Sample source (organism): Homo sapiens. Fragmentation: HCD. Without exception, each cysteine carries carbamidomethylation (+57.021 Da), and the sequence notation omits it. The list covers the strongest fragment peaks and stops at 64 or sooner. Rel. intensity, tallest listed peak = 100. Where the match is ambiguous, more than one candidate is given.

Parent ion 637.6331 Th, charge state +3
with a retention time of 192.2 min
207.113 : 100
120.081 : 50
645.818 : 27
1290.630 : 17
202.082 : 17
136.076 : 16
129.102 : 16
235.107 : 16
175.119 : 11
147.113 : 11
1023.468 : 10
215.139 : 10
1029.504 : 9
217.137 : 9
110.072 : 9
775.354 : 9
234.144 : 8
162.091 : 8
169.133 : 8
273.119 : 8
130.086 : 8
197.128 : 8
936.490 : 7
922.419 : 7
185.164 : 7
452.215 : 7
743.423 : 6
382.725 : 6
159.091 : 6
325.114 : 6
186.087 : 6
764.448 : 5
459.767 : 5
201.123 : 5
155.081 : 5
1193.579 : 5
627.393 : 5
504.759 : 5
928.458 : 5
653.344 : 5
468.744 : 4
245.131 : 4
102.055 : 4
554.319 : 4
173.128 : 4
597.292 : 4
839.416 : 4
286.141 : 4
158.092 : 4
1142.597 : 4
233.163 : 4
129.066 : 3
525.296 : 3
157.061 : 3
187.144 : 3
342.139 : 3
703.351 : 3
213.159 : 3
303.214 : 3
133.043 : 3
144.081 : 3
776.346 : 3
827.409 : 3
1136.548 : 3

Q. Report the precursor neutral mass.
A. 1909.877 Da, found by subtracting 1.00728 from the m/z and multiplying the difference by 3.

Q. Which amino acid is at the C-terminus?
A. K, that is, lysine.

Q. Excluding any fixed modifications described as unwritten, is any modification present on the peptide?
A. No.

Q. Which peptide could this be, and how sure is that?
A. SFSNANPGLTFHWSMSK
ID confidence: firm, 99%

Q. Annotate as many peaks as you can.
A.
147.113: y1
234.144: y2
452.215: y4
775.354: y6
922.419: y7
1023.468: y8
1193.579: y10
597.292: y10^2+
1290.630: y11
645.818: y11^2+
235.107: b2
1136.548: b11
129.102: y1-H2O
130.086: y1-NH3
207.113: a2
155.081: int. PG
158.092: int. NA-CO
186.087: int. NA
187.144: int. LT-CO
197.128: int. LT-H2O
202.082: int. SN
215.139: int. LT
273.119: int. SNA
653.344: int. PGLTFH
110.072: imm. H
120.081: imm. F
159.091: imm. W

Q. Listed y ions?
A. y1, y2, y4, y6, y7, y8, y10 and y11.

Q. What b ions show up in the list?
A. b2 and b11.

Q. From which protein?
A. Nuclear pore membrane glycoprotein 210-like (NUP210L, Q5VU65), residues 1204 to 1220.

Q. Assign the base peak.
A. m/z 207.113 is labelled a2, which refers to the first 2 residues (SF), charge 1+, minus CO.